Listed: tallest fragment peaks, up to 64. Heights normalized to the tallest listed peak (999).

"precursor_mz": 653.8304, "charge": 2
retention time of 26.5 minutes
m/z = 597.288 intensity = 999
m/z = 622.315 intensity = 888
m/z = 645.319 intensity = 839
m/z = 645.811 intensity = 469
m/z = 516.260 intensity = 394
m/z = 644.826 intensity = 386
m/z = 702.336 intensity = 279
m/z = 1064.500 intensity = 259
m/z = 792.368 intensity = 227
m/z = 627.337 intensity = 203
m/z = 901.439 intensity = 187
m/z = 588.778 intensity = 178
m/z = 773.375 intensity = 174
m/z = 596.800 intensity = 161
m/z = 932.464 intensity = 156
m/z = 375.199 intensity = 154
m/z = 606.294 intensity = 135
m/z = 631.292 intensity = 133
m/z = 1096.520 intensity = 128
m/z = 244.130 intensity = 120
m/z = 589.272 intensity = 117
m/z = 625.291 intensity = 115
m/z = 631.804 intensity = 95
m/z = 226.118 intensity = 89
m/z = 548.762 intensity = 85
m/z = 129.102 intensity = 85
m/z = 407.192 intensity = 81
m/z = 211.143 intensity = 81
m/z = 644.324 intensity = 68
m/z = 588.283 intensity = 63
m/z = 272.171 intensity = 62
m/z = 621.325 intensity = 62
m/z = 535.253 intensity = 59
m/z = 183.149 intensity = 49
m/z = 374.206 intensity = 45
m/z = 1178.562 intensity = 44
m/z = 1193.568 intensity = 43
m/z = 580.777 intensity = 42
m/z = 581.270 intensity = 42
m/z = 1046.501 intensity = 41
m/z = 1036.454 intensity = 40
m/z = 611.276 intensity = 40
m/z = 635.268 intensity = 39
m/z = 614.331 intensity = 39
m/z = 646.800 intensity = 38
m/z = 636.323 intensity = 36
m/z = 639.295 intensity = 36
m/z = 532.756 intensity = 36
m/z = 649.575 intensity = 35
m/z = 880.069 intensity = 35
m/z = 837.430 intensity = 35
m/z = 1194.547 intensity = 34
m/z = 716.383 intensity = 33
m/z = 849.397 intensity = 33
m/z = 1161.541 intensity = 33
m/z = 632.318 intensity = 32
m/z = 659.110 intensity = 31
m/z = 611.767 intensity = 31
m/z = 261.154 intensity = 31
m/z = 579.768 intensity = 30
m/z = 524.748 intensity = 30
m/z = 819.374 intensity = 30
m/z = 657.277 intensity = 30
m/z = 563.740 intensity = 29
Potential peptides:
* IPYWRTDNNK - 0.99
Modifications: none
Theoretical neutral mass: 1305.6466 Da
Error: -0.3 ppm
Share of listed intensity explained: 41%
Neutral mass: 1305.646 Da
Residues whose order the peaks leave open: W4-R5, T6-D7
Ion assignments:
261.154  y2
375.199  y3
1096.520  y8
548.762  y8^2+
1193.568  y9
597.288  y9^2+
211.143  b2
374.206  b3
716.383  b5
932.464  b7
1046.501  b8
580.777  b9^2+
129.102  y1-H2O
244.130  y2-NH3
588.283  y9-H2O^2+
588.778  y9-NH3^2+
183.149  a2
644.826  parent-H2O^2+
645.319  parent-NH3^2+
819.374  PYWRTD internal

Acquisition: The sample: run type: standard. Acquired with HCD fragmentation. The sample consists of synthetic peptides.